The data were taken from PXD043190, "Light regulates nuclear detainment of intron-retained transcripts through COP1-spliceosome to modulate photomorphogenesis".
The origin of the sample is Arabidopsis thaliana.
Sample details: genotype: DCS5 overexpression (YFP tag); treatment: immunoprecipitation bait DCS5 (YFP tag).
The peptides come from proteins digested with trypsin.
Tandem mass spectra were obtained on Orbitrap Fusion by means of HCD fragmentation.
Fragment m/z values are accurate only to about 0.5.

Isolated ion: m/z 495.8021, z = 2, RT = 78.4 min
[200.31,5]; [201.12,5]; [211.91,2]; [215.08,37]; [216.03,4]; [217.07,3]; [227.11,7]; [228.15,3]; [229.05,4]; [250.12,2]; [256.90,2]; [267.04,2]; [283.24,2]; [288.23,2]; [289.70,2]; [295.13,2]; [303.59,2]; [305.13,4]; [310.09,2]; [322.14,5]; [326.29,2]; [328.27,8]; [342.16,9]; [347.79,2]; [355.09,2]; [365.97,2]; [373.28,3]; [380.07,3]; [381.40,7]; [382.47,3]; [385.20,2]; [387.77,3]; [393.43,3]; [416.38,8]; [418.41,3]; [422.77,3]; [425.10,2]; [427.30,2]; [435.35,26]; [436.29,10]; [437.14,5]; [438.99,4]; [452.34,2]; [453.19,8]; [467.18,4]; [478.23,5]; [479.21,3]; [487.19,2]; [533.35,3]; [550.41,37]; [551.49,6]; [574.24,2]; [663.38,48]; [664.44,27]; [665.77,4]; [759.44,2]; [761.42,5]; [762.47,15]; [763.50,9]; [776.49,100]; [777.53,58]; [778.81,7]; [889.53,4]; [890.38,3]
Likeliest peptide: TLLLDLFR (0.99)
Precursor mass error: -1.3 ppm; Residues whose order the peaks leave open: F7-R8
What each peak is: 322.14 -> y2; 435.35 -> y3; 550.41 -> y4; 663.38 -> y5; 776.49 -> y6; 889.53 -> y7; 215.08 -> b2; 328.27 -> b3; 305.13 -> y2-NH3; 533.35 -> y4-NH3; 759.44 -> y6-NH3; 436.29 -> y3 M+1; 551.49 -> y4 M+1; 664.44 -> y5 M+1; 777.53 -> y6 M+1